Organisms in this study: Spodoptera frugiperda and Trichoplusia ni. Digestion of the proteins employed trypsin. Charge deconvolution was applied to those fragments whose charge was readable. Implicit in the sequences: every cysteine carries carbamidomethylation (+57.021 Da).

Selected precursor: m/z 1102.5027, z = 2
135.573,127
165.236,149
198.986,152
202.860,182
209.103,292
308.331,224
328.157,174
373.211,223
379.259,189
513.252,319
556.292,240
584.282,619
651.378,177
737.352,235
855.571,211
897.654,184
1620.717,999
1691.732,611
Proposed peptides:
1) FEVHAPDFVFYDYNSPEK - possible
Precursor neutral mass: 2202.991 Da
Fragment assignments:
  373.211 y3
  737.352 y6
  1620.717 y13
  1691.732 y14
  513.252 b4
  584.282 b5
  556.292 a5
  209.103 internal-HA